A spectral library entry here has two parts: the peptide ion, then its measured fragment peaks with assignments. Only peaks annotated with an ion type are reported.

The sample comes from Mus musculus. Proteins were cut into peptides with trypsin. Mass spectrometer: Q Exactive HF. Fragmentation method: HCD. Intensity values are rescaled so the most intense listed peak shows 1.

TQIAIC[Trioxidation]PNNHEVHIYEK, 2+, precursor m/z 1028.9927
129.103   0.078 y1-H2O
147.113   0.116 y1
230.114   0.779 b2
276.156   0.090 y2
298.213   0.081 internal-IAI
343.198   0.463 b3
396.225   0.113 b4-H2O
414.235   0.724 b4
439.219   0.394 y3
499.324   0.072 a5
509.308   0.083 b5-H2O
527.319   0.476 b5
552.303   0.155 y4
592.247   0.077 internal-PNNHE
681.829   0.171 y11-NH3++
689.363   0.294 y5
690.339   1.000 y11++
757.325   0.080 y12-NH3++
765.836   0.135 y12++
788.432   0.104 y6
857.897   0.081 y14++
917.475   0.122 y7
1054.533   0.221 y8
1168.576   0.117 y9
1282.619   0.077 y10
1362.651   0.139 y11-NH3
1379.673   0.883 y11
1513.652   0.095 y12-NH3
1530.666   0.191 y12
Chance of being right: 0.90

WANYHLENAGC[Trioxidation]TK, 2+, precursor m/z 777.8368
110.072   0.062 immonium H
129.103   0.235 y1-H2O
130.087   0.374 y1-NH3
147.113   0.848 y1
159.092   0.211 immonium W
230.130   0.070 a2
230.150   0.129 y2-H2O
248.161   1.000 y2
258.124   0.085 b2
372.167   0.082 b3
399.155   0.214 y3
456.176   0.132 y4
527.214   0.102 y5
641.256   0.087 y6
644.294   0.067 a5
672.289   0.121 b5
757.382   0.041 a6
785.373   0.129 b6
914.417   0.143 b7
1028.460   0.075 b8
1099.493   0.095 b9
1139.494   0.054 b10-NH3
1156.519   0.140 b10
Chance of being right: 0.90